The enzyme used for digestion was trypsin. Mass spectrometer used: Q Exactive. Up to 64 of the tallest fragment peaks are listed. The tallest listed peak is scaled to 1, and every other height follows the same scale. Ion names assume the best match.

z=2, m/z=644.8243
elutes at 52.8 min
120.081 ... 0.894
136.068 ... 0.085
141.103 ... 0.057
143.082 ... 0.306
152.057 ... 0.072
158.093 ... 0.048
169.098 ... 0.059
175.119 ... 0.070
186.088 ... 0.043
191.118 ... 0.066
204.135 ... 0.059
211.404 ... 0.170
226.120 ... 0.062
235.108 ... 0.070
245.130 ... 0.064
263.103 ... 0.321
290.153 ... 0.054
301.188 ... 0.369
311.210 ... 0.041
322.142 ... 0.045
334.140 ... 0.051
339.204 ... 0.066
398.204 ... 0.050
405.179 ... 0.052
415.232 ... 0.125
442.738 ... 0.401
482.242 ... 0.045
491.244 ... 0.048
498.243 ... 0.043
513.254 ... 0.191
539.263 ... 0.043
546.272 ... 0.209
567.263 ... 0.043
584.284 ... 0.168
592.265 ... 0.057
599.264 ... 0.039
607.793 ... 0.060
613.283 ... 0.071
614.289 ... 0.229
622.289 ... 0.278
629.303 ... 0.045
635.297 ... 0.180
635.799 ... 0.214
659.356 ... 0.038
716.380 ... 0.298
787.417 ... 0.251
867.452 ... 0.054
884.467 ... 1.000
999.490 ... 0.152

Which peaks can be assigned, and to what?
* 204.135 = y2 +GK
* 301.188 = y3 +P
* 415.232 = y4 +N
* 546.272 = y5 +M
* 659.356 = y6 +I
* 716.380 = y7 +G
* 787.417 = y8 +A
* 884.467 = y9 +P
* 442.738 = y9 2+
* 999.490 = y10 +D
* 143.082 = b2 +AA
* 290.153 = b3 +F
* 405.179 = b4 +D
* 398.204 = y4-NH3
* 491.244 = y10-H2O 2+
* 141.103 = PA-CO internal
* 169.098 = PA internal
* 226.120 = PAG internal
* 235.108 = FD-CO internal
* 263.103 = FD internal
* 334.140 = AFD internal
* 339.204 = PAGI internal
* 584.284 = PAGIMN internal
* 120.081 = immonium F

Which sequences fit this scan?
1. AAFDPAGIMNPGK | very strong, 99%

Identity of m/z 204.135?
The signal at m/z 204.135 is annotated y2: the last 2 residues (GK), charge 1+.

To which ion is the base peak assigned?
m/z 884.467, ion y9, the last 9 residues (PAGIMNPGK), charge 1+.